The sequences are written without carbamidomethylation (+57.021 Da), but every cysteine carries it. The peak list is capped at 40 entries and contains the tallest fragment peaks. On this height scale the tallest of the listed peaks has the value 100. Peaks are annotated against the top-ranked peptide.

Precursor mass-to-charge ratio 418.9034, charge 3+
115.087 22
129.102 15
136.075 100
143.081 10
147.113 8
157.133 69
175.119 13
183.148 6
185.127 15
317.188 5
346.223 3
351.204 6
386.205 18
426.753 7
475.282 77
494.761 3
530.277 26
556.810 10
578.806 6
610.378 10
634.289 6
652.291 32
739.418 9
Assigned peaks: 175.119 (y1 +R), 610.378 (y5), 739.418 (y6 +E), 426.753 (y7^2 +L), 475.282 (y8^2 +P), 317.188 (y8^3), 556.810 (y9^2 +Y), 143.081 (b2 +AA), 115.087 (a2), 136.075 (Imm-Y)
Assignment: AAYPLEHVAKR - 99%
Modifications: none | Chemical formula: C57H91N17O15 | Bonds covered: 6 of 10 | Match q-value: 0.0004 | Source protein: Phosphoenolpyruvate carboxykinase (ATP) (pckA, A5VX32) | Residues: 306-316 | Order not fixed by the main ion series: H7-K10

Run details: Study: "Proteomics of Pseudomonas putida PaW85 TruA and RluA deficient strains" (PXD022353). This sample is of Pseudomonas putida KT2440 origin. Experimental condition: strain: PaW85 (KT2440 isogenic); material: whole cells; genotype: truA deletion; medium: M9 glucose + casamino acids; time: mid-log phase. Enzyme: trypsin. Spectra from LTQ Orbitrap XL.